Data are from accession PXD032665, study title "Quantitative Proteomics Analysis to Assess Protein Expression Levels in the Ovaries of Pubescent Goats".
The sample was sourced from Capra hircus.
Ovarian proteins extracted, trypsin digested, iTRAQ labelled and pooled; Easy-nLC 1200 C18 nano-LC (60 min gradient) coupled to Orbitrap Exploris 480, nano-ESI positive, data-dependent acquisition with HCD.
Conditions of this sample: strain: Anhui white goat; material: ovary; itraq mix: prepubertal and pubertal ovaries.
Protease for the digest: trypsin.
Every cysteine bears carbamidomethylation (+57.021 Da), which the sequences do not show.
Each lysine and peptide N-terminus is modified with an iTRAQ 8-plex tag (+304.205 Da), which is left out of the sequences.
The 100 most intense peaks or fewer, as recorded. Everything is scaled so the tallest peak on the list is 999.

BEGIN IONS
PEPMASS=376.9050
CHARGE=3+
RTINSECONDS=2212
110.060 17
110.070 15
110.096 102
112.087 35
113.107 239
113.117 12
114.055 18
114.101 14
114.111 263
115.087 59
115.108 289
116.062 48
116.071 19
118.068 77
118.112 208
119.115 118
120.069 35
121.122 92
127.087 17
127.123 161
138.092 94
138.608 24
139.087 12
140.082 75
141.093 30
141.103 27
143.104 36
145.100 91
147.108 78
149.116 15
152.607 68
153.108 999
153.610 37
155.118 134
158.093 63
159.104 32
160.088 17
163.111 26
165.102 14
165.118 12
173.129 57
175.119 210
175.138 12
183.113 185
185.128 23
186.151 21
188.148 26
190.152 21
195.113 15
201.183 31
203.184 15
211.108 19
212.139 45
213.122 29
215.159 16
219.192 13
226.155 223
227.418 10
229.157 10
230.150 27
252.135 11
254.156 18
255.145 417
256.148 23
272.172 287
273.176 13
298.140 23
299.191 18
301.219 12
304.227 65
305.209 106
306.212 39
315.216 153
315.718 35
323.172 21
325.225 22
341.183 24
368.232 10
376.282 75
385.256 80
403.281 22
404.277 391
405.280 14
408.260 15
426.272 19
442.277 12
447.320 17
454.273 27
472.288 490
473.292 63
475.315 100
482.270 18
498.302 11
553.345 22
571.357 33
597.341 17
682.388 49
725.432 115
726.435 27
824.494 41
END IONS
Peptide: VVSGPLRP (40%)
Assigned peaks:
mz,ion
112.087,imm. R-NH3
113.107,reporter
113.117,reporter
114.111,reporter
115.108,reporter
118.112,reporter
119.115,reporter
121.122,reporter
255.145,y2-NH3+
256.148,y2-NH3+ isotope
272.172,y2+
273.176,y2+ isotope
341.183,internal VSGP
368.232,y3-NH3+
385.256,y3+
404.277,b1+
405.280,b1+ isotope
725.432,y7+
726.435,y7+ isotope